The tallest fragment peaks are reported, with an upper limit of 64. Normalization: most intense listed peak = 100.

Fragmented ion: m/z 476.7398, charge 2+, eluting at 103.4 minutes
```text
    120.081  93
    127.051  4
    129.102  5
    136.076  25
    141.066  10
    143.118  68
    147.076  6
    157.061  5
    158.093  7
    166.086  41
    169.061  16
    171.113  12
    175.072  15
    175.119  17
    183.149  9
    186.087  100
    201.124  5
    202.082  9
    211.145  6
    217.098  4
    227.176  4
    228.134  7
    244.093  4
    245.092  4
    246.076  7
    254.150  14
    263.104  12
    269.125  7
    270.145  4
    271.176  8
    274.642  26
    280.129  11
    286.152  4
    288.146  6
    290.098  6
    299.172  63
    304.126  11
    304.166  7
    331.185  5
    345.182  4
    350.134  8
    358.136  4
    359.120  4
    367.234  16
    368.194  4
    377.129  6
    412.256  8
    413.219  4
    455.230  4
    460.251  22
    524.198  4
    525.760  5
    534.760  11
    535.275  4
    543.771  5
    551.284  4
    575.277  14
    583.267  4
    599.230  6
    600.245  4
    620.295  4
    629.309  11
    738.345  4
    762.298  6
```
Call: ANLLSSSNF (0.98)
Modified residues: none
Molecular formula: C41H65N11O15
Calculated monoisotopic mass: 951.4662 Da
Precursor error: -1.2 ppm
Peptide ends: one end was not made by the enzyme
Stretches of unproven order: A1-N2
Labelled peaks: 166.086 = y1 | 280.129 = y2 | 186.087 = b2 | 299.172 = b3 | 412.256 = b4 | 263.104 = y2-NH3 | 350.134 = y3-NH3 | 524.198 = y5-NH3 | 169.061 = b2-NH3 | 158.093 = a2 | 271.176 = a3 | 147.076 = int SS-CO | 157.061 = int SS-H2O | 175.072 = int SS | 201.124 = int LS | 202.082 = int SN | 227.176 = int LL | 228.134 = int NL | 120.081 = imm(F)

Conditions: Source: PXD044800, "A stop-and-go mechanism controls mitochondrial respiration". Species of origin: Saccharomyces cerevisiae. Conditions of this sample: material: mitochondria. Proteins were subjected to digestion with trypsin. Instrument of acquisition: Orbitrap Exploris 480.